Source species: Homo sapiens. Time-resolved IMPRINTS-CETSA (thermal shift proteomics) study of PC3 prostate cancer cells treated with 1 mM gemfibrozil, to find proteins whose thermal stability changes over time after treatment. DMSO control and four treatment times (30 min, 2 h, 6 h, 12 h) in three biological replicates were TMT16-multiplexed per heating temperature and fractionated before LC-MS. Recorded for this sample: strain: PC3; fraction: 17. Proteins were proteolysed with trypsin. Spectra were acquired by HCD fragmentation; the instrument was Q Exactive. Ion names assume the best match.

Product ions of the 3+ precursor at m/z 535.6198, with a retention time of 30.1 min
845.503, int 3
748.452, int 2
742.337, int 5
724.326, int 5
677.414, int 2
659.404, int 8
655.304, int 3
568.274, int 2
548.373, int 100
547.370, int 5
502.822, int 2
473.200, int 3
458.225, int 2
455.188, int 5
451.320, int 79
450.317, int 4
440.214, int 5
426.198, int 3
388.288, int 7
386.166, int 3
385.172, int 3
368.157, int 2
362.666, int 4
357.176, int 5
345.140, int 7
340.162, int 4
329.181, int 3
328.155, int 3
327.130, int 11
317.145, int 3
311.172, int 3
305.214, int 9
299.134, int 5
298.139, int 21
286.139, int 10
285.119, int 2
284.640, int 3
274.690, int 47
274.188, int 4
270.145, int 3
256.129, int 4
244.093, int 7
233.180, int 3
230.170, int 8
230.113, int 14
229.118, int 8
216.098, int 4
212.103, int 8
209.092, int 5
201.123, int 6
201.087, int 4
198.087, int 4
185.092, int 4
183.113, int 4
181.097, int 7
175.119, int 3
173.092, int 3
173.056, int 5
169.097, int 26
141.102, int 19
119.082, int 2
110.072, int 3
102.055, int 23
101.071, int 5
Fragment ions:
101.071 imm(Q)
102.055 imm(E)
141.102 int. PA-CO
169.097 int. PA
173.056 int. DG
173.092 int. AT
185.092 int. SP
198.087 int. QS-H2O
201.087 int. AE
201.123 a2
212.103 int. TQ-H2O
216.098 int. QS
229.118 b2
230.113 int. TQ
244.093 int. DGA
256.129 int. SPA
274.690 y2(2+)
286.139 b3
298.139 int. PAE
299.134 int. TQS-H2O
305.214 intact tag
317.145 int. TQS
329.181 a4
345.140 int. DGAT
357.176 b4
385.172 int. SPAE
440.214 b5-H2O
451.320 y1
458.225 b5
548.373 y2
568.274 b6-H2O
655.304 b7-H2O
659.404 y3-H2O
677.414 y3
742.337 b8-H2O
748.452 y4
845.503 y5
Best match: IDGATQSSPAEPK(+304.21)
Confidence in the match: confident
Competing matches: none close
Mass error: -0.1 ppm; Matched intensity: 81%; Bonds covered: 9 of 12; Measured neutral mass: 1603.838 Da; Order not shown by the fragments: I1-D2, Q6-S8